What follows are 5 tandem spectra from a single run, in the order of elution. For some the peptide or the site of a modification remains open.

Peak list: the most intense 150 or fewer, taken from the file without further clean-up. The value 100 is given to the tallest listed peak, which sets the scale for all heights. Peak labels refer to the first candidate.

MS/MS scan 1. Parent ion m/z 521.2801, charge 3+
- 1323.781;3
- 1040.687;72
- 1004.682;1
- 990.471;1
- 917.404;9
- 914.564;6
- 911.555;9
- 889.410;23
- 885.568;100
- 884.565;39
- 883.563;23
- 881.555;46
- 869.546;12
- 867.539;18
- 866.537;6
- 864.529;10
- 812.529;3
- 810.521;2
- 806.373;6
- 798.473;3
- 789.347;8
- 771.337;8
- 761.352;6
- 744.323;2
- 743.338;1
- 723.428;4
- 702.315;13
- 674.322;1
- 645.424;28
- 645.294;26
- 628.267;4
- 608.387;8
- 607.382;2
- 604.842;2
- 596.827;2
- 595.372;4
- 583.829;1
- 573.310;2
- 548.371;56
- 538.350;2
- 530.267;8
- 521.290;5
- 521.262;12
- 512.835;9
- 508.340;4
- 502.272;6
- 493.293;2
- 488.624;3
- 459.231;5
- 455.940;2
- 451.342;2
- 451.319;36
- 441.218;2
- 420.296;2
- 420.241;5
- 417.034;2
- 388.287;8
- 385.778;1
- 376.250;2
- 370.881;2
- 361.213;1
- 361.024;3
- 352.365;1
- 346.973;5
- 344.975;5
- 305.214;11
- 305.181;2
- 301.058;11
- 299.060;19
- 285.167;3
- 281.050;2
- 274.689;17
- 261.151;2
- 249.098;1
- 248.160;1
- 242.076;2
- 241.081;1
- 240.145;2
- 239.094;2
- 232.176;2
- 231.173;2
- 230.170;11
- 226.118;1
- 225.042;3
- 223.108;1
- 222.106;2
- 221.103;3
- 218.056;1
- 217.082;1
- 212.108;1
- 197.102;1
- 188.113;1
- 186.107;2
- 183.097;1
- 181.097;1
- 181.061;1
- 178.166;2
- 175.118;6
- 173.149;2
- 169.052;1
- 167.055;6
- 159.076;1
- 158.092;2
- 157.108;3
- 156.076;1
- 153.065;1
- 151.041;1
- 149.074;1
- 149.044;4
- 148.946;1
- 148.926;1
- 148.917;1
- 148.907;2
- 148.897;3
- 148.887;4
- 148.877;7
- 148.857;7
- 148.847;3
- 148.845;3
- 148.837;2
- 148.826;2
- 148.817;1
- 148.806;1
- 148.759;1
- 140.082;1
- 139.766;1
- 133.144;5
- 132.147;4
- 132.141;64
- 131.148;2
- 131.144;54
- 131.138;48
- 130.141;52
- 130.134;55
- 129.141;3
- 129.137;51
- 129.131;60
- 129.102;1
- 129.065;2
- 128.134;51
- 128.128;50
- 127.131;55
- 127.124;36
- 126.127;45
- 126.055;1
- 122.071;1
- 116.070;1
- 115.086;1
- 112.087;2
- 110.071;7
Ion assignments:
m/z 112.087: Imm-R-NH3
m/z 126.127: reporter ion
m/z 127.124: reporter ion
m/z 127.131: reporter ion
m/z 128.128: reporter ion
m/z 128.134: reporter ion
m/z 129.131: reporter ion
m/z 129.137: reporter ion
m/z 129.141: reporter ion
m/z 130.134: reporter ion
m/z 130.141: reporter ion
m/z 131.138: reporter ion
m/z 131.144: reporter ion
m/z 131.148: reporter ion
m/z 132.141: reporter ion
m/z 132.147: reporter ion
m/z 133.144: reporter ion
m/z 274.689: y2²⁺
m/z 285.167: b2
m/z 305.214: cleaved tag
m/z 441.218: b4-H2O
m/z 451.319: y1
m/z 459.231: b4
m/z 502.272: a5
m/z 530.267: b5
m/z 548.371: y2
m/z 628.267: b6-NH3
m/z 645.294: b6
m/z 645.424: y3
m/z 674.322: a7
m/z 702.315: b7
m/z 761.352: a8
m/z 771.337: b8-H2O
m/z 789.347: b8
m/z 889.410: a9
m/z 917.404: b9
Assignment: RQSSADGSQPPK[TMTpro]
Confidence: 99%
Runners-up: none found
PTMs: a TMTpro tag on K12
Elemental formula: C58[13C]7H109N19[15N]2O23
Intensity explained: 59%
Backbone bonds with an ion: 9 of 11
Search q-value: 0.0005
Protein match: Retinoblastoma-binding protein 5 (Rbbp5, Q8BX09)

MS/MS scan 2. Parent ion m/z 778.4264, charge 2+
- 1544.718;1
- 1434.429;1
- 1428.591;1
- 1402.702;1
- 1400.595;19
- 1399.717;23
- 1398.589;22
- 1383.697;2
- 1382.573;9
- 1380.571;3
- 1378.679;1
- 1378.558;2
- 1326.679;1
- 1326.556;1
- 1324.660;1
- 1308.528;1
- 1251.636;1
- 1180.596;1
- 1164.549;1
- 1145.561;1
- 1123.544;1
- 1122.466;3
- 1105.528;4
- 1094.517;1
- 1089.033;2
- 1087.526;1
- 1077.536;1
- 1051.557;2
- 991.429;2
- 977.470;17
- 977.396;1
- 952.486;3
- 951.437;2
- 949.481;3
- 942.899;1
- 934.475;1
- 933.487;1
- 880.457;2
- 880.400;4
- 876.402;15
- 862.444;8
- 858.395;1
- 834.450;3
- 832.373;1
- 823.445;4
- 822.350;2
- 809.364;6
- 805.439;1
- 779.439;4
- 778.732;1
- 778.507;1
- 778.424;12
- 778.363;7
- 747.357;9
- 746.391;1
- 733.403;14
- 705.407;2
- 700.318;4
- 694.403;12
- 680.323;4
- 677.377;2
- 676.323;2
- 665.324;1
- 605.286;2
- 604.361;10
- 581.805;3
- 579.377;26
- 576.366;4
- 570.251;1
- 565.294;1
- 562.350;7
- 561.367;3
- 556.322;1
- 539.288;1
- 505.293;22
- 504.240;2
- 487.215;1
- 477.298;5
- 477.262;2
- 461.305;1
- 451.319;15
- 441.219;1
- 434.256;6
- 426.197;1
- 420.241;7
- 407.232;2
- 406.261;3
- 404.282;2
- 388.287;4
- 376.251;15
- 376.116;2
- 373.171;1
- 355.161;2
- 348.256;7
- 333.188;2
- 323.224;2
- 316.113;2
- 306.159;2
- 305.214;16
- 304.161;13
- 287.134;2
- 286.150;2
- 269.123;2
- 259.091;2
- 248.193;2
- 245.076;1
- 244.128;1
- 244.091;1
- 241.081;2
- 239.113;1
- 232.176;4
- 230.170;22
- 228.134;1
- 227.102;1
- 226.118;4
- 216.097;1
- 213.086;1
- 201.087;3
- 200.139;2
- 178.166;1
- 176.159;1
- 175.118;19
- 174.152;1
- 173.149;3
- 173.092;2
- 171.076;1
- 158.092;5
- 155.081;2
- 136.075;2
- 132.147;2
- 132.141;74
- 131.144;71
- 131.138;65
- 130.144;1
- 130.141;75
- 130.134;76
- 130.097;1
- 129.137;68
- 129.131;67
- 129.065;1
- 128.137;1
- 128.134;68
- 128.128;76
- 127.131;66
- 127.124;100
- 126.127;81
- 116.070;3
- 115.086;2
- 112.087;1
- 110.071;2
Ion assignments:
m/z 126.127: reporter ion
m/z 127.124: reporter ion
m/z 127.131: reporter ion
m/z 128.128: reporter ion
m/z 128.134: reporter ion
m/z 128.137: reporter ion
m/z 129.131: reporter ion
m/z 129.137: reporter ion
m/z 130.134: reporter ion
m/z 130.141: reporter ion
m/z 130.144: reporter ion
m/z 131.138: reporter ion
m/z 131.144: reporter ion
m/z 132.141: reporter ion
m/z 132.147: reporter ion
m/z 305.214: cleaved tag
m/z 348.256: a1
m/z 376.251: b1
m/z 451.319: y1
m/z 477.298: a2
m/z 505.293: b2
m/z 561.367: y2-H2O
m/z 562.350: y2-NH3
m/z 576.366: a3
m/z 579.377: y2
m/z 604.361: b3
m/z 677.377: y3-NH3
m/z 694.403: y3
m/z 705.407: a4
m/z 733.403: b4
m/z 778.424: parent²⁺
m/z 805.439: y4-H2O
m/z 823.445: y4
m/z 834.450: a5
m/z 862.444: b5
m/z 934.475: y5-H2O
m/z 949.481: a6
m/z 952.486: y5
m/z 977.470: b6
m/z 1051.557: y6
m/z 1077.536: a7
m/z 1087.526: b7-H2O
m/z 1105.528: b7
m/z 1180.596: y7
Assignment: [TMTpro]-AEVEEN[Deamidated]QK[TMTpro]
Confidence: 99%
Runners-up: none found
PTMs: a TMTpro tag on the N-terminus, deamidation on N6 and a TMTpro tag on K8
Elemental formula: C54[13C]14H112N12[15N]4O24
Intensity explained: 76%
Backbone bonds with an ion: 7 of 7
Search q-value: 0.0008
Protein match: UDP-glucose:glycoprotein glucosyltransferase 1 (Uggt1, Q6P5E4)

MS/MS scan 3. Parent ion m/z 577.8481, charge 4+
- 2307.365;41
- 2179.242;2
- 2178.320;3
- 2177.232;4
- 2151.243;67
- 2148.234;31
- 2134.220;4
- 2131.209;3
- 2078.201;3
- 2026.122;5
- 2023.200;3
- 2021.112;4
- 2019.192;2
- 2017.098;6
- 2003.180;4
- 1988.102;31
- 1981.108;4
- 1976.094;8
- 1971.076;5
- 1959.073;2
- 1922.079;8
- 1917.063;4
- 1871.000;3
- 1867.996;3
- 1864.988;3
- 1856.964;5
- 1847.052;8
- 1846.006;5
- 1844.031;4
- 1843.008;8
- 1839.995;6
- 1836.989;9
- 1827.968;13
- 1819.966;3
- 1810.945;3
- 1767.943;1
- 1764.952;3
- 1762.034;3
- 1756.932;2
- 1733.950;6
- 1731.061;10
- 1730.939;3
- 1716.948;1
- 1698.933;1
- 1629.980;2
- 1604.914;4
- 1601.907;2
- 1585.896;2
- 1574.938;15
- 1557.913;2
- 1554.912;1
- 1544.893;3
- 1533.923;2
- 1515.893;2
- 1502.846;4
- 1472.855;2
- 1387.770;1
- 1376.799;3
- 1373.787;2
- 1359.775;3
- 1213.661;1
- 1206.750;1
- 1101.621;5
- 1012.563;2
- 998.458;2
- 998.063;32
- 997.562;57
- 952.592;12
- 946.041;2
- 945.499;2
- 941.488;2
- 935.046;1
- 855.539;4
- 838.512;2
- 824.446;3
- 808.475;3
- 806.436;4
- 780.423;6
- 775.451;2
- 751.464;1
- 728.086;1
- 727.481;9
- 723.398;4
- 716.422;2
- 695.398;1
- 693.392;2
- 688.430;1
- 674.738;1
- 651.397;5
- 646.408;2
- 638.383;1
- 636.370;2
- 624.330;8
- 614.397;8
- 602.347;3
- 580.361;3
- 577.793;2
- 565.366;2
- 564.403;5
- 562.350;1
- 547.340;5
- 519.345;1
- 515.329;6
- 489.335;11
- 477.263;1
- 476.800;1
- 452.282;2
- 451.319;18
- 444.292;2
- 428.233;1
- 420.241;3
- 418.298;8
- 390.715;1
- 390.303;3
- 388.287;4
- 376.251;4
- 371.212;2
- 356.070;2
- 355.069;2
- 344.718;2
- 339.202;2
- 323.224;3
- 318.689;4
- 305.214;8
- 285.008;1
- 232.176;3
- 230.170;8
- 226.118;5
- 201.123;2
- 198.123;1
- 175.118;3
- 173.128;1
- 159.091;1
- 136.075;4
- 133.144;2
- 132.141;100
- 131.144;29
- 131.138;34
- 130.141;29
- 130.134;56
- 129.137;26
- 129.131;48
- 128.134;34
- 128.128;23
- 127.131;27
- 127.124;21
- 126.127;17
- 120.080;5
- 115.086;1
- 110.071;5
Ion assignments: no assignments
Assignment: none found

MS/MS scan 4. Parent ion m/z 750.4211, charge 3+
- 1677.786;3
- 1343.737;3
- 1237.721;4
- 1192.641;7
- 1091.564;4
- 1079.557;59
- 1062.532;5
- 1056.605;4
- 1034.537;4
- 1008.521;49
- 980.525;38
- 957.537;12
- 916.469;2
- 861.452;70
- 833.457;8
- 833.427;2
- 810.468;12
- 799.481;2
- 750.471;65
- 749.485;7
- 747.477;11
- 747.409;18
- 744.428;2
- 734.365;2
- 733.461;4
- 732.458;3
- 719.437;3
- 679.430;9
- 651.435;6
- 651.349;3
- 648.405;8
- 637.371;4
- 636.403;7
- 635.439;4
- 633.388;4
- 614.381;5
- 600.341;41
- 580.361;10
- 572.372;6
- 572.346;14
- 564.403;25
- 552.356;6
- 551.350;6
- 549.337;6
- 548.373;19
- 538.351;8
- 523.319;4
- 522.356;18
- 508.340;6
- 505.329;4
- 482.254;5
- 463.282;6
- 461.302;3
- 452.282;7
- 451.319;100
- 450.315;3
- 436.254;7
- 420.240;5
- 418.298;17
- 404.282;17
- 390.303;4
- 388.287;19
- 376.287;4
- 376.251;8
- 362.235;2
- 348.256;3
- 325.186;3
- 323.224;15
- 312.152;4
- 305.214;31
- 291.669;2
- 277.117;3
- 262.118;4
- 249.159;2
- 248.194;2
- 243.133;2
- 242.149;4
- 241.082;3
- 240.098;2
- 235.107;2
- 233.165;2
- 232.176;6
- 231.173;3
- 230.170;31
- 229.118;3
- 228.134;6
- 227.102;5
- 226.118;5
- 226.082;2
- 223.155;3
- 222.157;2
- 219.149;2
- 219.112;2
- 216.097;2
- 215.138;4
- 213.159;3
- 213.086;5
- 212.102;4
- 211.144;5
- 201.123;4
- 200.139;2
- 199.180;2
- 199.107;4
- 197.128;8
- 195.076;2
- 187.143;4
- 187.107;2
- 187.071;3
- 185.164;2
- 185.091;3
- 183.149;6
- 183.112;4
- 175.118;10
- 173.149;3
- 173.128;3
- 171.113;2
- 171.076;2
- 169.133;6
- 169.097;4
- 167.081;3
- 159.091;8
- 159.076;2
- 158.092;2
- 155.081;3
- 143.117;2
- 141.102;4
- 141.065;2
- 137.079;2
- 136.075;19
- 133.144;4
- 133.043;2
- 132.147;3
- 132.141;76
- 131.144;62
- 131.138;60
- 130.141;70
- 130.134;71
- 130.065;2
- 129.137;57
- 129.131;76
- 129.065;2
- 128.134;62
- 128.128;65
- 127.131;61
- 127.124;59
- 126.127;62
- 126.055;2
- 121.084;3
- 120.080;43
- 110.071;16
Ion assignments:
m/z 110.071: Imm-H
m/z 120.080: Imm-F
m/z 121.084: Imm-F isotope
m/z 126.127: reporter ion
m/z 127.124: reporter ion
m/z 127.131: reporter ion
m/z 128.128: reporter ion
m/z 128.134: reporter ion
m/z 129.131: reporter ion
m/z 129.137: reporter ion
m/z 130.134: reporter ion
m/z 130.141: reporter ion
m/z 131.138: reporter ion
m/z 131.144: reporter ion
m/z 132.141: reporter ion
m/z 132.147: reporter ion
m/z 133.144: reporter ion
m/z 185.164: int. IV-CO
m/z 201.123: int. DL-CO
m/z 213.159: int. IV
m/z 219.112: int. FA
m/z 229.118: int. DL
m/z 262.118: int. FN
m/z 291.669: b3-H2O²⁺
m/z 305.214: cleaved tag
m/z 362.235: b1
m/z 451.319: y1
m/z 463.282: b2
m/z 564.403: y2
m/z 572.346: a3
m/z 600.341: b3
m/z 679.430: y3
m/z 747.409: b4
m/z 810.468: y4
m/z 833.457: a5
m/z 861.452: b5
m/z 957.537: y5
m/z 980.525: a6
m/z 1008.521: b6
m/z 1056.605: y6
m/z 1062.532: b7-NH3
m/z 1079.557: b7
m/z 1192.641: b8
Assignment: [TMTpro]-GTHFNFAIVFMDLK[TMTpro] as its M+1 isotope
Confidence: 99%
Runners-up: none found
PTMs: a TMTpro tag on the N-terminus and a TMTpro tag on K14
Elemental formula: C94[13C]14H164N20[15N]4O25S
Intensity explained: 69%
Backbone bonds with an ion: 13 of 13
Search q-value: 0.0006

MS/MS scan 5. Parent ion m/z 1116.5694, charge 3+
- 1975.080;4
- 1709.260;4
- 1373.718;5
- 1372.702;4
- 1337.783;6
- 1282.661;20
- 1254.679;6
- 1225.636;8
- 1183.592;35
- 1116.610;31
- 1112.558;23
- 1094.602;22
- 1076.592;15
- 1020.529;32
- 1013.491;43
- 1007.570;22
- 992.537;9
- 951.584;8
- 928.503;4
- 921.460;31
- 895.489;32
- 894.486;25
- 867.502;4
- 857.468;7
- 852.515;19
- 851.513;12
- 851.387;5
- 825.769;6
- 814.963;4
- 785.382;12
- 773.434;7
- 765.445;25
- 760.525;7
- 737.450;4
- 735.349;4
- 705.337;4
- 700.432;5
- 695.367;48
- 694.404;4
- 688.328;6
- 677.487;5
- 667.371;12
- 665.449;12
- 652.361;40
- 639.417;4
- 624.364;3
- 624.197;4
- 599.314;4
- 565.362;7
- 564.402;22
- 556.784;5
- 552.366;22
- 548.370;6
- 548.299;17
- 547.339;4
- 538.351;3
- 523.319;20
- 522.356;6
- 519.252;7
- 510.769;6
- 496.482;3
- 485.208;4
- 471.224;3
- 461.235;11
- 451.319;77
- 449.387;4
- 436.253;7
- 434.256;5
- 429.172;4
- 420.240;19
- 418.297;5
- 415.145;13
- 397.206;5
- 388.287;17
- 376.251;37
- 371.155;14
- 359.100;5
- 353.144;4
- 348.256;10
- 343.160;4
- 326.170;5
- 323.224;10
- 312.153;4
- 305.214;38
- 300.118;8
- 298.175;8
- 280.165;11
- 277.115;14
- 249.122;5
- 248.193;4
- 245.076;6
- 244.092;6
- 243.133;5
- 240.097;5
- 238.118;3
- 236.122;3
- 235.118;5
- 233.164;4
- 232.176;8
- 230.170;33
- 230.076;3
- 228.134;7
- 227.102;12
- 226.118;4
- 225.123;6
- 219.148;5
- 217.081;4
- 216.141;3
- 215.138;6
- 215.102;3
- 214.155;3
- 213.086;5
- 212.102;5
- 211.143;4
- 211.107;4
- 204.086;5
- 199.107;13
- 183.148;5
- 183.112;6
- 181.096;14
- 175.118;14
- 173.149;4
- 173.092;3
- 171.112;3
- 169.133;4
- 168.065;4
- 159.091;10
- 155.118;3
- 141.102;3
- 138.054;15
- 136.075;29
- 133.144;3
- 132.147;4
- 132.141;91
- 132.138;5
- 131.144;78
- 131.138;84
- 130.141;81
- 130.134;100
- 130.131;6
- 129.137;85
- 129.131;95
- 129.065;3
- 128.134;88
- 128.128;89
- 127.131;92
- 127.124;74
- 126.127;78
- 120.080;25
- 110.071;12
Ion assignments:
m/z 120.080: Imm-F
m/z 126.127: reporter ion
m/z 127.124: reporter ion
m/z 127.131: reporter ion
m/z 128.128: reporter ion
m/z 128.134: reporter ion
m/z 129.131: reporter ion
m/z 129.137: reporter ion
m/z 130.131: reporter ion
m/z 130.134: reporter ion
m/z 130.141: reporter ion
m/z 131.138: reporter ion
m/z 131.144: reporter ion
m/z 132.138: reporter ion
m/z 132.141: reporter ion
m/z 132.147: reporter ion
m/z 133.144: reporter ion
m/z 136.075: Imm-Y
m/z 305.214: cleaved tag
m/z 436.253: b1
m/z 451.319: y1
m/z 565.362: y2
m/z 599.314: b2
m/z 694.404: y3
m/z 785.382: b4
m/z 857.468: y4
m/z 928.503: y5
m/z 1013.491: b6
m/z 1112.558: b7
m/z 1225.636: b8
m/z 1372.702: b9
Assignment: [TMTpro]-MYGELDVLFLTDEC[Carbamidomethyl]DTVLAYENK[TMTpro] as its M+1 isotope
Confidence: 90%
Runners-up: none found
PTMs: a TMTpro tag on the N-terminus, carbamidomethylation on C14 and a TMTpro tag on K23
Elemental formula: C137[13C]14H234N28[15N]4O48S2
Intensity explained: 53%
Backbone bonds with an ion: 12 of 22
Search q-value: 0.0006
Protein match: Putative E3 ubiquitin-protein ligase UBR7 (Ubr7, Q8BU04)

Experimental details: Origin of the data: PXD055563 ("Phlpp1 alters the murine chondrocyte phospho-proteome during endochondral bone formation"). Organism of origin: Mus musculus. Conditions of this sample: material: chondrocytes; extract: total protein (unenriched); fraction: 11. Protease used: trypsin. MS/MS acquired on Orbitrap Fusion Lumos.